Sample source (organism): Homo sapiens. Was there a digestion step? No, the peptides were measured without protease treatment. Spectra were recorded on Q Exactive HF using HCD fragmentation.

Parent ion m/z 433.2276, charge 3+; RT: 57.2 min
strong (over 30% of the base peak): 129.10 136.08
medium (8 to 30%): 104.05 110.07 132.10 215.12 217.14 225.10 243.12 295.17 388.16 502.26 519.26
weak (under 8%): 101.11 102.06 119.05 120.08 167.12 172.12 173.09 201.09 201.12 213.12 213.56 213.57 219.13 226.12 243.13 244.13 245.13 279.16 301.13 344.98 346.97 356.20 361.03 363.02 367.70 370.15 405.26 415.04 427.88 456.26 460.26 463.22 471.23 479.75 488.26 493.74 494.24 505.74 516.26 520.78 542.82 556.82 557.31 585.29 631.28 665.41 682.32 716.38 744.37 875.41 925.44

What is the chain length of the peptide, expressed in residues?
The peptide has 10 residues.

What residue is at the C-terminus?
L/I (leucine or isoleucine).

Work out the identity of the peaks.
101.11 is a1, 104.05 is Imm-M, 110.07 is Imm-H, 132.10 is y1, 136.08 is Imm-Y, 217.14 is internal ML-28, 225.10 is internal SH, 243.12 is b2-17, 244.13 is internal DK, 245.13 is internal ML, 295.17 is y2, 301.13 is internal HY, 356.20 is b3-17, 370.15 is internal YSH-18, 388.16 is internal YSH, 460.26 is a4, 463.22 is y7(2+), 471.23 is b4-17, 488.26 is b4, 493.74 is b8-17(2+), 494.24 is b8-17(2+)+i, 502.26 is b8(2+), 516.26 is internal KYSH, 519.26 is y4, 585.29 is y9(2+), 682.32 is y5, 925.44 is y7

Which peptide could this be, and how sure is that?
KMLDKYSHYL [0.99]

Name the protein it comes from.
Dedicator of cytokinesis protein 11 (DOCK11, Q5JSL3), residues 243 to 252.

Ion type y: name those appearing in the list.
y1, y2, y4, y5, y7 and y9.